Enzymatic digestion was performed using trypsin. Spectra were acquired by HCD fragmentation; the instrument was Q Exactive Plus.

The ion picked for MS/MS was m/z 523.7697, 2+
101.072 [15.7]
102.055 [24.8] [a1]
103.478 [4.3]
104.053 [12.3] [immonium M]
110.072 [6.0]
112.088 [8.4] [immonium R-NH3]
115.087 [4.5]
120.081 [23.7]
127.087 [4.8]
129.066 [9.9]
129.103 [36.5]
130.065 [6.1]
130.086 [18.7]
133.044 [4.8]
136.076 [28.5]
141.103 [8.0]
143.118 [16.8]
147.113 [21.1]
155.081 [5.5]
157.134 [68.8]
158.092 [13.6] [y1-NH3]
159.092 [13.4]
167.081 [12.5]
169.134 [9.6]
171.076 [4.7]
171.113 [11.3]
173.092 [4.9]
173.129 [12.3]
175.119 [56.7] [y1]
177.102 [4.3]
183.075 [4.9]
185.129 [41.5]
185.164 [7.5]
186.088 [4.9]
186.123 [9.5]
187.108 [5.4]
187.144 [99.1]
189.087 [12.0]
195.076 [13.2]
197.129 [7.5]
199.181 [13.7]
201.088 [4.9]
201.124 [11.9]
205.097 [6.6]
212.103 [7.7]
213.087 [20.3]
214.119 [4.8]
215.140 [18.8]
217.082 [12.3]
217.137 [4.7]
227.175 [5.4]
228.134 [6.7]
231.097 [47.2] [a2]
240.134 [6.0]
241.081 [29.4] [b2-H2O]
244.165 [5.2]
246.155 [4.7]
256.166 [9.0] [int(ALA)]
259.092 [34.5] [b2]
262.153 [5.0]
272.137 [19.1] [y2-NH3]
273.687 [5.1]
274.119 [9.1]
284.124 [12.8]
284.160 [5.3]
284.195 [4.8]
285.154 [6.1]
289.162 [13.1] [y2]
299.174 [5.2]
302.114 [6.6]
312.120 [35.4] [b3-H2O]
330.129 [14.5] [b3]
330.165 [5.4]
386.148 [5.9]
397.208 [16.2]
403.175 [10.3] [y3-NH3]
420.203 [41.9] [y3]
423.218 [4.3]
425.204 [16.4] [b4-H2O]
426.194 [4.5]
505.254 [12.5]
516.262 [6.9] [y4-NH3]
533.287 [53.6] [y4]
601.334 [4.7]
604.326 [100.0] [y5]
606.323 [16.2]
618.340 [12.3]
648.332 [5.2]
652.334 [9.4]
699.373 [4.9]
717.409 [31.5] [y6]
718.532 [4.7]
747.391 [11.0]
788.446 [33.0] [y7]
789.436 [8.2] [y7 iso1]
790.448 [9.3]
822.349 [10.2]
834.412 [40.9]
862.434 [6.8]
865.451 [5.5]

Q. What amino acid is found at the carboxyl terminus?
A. The residue is arginine (R).

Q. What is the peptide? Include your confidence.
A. EEALALMNR
Probability correct: 99%

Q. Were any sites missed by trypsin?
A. Count: 0.

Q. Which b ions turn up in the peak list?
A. b2 and b3.

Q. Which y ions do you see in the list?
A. y1, y2, y3, y4, y5, y6 and y7.